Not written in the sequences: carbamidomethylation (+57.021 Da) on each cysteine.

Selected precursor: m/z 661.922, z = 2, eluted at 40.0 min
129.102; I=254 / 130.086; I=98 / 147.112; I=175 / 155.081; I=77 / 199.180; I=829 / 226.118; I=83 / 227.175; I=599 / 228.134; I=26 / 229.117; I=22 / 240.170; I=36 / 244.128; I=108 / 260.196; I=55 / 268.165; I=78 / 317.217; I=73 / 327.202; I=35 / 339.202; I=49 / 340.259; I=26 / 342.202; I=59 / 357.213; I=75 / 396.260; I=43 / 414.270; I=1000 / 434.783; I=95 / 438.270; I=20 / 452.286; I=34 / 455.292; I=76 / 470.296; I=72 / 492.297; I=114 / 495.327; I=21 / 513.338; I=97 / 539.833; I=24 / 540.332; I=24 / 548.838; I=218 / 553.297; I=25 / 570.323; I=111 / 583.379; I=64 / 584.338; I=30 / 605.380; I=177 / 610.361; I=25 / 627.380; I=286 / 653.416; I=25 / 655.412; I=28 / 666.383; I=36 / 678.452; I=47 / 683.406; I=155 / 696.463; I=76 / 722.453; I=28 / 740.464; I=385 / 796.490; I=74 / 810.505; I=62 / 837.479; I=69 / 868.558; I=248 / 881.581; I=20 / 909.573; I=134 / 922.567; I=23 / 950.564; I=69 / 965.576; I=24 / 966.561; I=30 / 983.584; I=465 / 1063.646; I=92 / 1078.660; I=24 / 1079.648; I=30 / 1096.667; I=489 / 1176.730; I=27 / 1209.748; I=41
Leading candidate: ILLDKINVPGIK - 0.99
Calculated monoisotopic mass: 1321.8333 Da
Backbone bonds with an ion: 11 of 11
Source protein: NADH-quinone oxidoreductase subunit F (nuoF, A5FKK2)
Location: 5-16
Organism: Flavobacterium johnsoniae
Assignments:
147.11 → y1
260.20 → y2
317.22 → y3
414.27 → y4
513.34 → y5
627.38 → y6
740.46 → y7
868.56 → y8
434.78 → y8^2+
983.58 → y9
492.30 → y9^2+
1096.67 → y10
548.84 → y10^2+
1209.75 → y11
605.38 → y11^2+
227.18 → b2
340.26 → b3
583.38 → b5
696.46 → b6
810.51 → b7
909.57 → b8
1063.65 → b10
1176.73 → b11
129.10 → y1-H2O
130.09 → y1-NH3
396.26 → y4-H2O
965.58 → y9-H2O
966.56 → y9-NH3
1078.66 → y10-H2O
1079.65 → y10-NH3
539.83 → y10-H2O^2+
678.45 → b6-H2O
199.18 → a2
881.58 → a8
155.08 → PG internal
228.13 → IN internal
229.12 → LD internal
244.13 → DK internal
268.17 → PGI internal
327.20 → INV internal
342.20 → LLD internal
357.21 → LDK internal
470.30 → LLDK internal
540.33 → y10-H2O^2+ isotope

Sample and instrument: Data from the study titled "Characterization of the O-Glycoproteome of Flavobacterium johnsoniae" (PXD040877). Origin (species): Flavobacterium johnsoniae UW101. Experimental condition: strain: UW101; extract: SDS-PAGE gel bands, trypsin digest. Protein digestion was performed with trypsin. The peptides were measured on Orbitrap Fusion Lumos.